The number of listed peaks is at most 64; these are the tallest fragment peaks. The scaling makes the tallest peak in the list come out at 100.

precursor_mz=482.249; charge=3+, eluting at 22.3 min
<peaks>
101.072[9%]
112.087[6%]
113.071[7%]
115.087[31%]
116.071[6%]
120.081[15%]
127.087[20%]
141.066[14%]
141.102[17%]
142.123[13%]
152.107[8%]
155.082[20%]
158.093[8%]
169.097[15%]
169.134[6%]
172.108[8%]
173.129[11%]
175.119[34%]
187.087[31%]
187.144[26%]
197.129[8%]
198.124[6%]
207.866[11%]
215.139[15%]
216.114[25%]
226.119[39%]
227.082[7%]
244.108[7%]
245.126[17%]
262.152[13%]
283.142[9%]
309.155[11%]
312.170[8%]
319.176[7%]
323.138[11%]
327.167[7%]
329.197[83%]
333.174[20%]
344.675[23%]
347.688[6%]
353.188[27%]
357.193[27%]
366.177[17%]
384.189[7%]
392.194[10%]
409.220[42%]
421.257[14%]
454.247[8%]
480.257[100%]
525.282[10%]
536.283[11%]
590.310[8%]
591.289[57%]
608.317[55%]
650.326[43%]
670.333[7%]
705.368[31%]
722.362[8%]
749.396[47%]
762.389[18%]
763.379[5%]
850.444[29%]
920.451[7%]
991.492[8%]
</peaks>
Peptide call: (cam)-WLPAGTGPQAFSR, strong
Modifications: carbamidomethylation on the N-terminus; Elemental formula: C66H97N19O18; Monoisotopic mass: 1443.7259 Da; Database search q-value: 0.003; Organism: Homo sapiens; Precursor neutral mass: 1443.725 Da
Peak assignments:
  101.072 immonium Q
  112.087 immonium R-NH3
  120.081 immonium F
  127.087 internal GP-CO
  141.102 internal PA-CO
  155.082 internal GP
  158.093 y1-NH3
  169.097 internal PA
  175.119 y1
  198.124 internal PQ-CO
  216.114 a1
  226.119 internal PQ
  244.108 b1
  245.126 y2-NH3
  262.152 y2
  283.142 internal GPQ
  327.167 internal PAGT
  329.197 a2
  344.675 y6-NH3++
  353.188 y6++
  357.193 b2
  384.189 internal TGPQ
  392.194 y3-NH3
  409.220 y3
  454.247 b3
  480.257 y4
  525.282 b4
  590.310 y5-H2O
  591.289 y5-NH3
  608.317 y5
  705.368 y6
  722.362 b7-H2O
  762.389 y7
  920.451 y9
  991.492 y10

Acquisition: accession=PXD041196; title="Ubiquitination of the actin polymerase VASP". Taxon: Homo sapiens. Sample conditions: strain: HEK293; material: immunoprecipitated Myc-VASP gel band; genotype: overexpression of Myc-tagged human VASP; treatment: MG-132; dose: 10 µM; time: 1 h; extract: Myc immunoprecipitation. The protease here was trypsin. Tandem mass spectra were obtained on Q Exactive HF by means of HCD fragmentation.